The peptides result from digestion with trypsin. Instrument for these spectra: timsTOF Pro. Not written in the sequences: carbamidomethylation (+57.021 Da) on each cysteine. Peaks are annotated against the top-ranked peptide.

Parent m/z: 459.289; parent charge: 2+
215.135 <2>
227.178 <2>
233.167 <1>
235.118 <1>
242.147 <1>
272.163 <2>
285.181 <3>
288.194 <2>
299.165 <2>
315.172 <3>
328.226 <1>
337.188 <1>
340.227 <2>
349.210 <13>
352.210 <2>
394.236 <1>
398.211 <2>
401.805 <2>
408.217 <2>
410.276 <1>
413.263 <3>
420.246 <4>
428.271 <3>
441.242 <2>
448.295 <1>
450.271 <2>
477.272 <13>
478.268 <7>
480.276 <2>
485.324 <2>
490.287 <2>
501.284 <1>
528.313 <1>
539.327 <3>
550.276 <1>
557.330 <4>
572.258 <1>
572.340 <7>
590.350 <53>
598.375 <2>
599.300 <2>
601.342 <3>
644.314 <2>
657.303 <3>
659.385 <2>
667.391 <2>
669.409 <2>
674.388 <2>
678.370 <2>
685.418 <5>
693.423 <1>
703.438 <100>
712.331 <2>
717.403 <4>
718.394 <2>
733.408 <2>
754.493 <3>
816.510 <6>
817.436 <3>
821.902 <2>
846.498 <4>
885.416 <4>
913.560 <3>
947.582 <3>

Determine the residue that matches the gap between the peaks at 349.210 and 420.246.
Spacing 71.036 -> alanine (A), residue mass 71.037.

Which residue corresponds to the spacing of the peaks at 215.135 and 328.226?
The spacing of 113.091 matches leucine or isoleucine (L/I), whose residue mass is 113.084.

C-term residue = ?
K, lysine.

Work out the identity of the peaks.
349.21: y3
420.25: y4
477.27: y5
590.35: y6
703.44: y7
816.51: y8
215.14: b2
328.23: b3
572.34: y6-18
685.42: y7-18
227.18: internal LL

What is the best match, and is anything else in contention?
TLLLGATTK
Match confidence: 99%

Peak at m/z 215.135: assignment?
The ion b2 accounts for m/z 215.135: the first 2 residues (TL), charge 1+.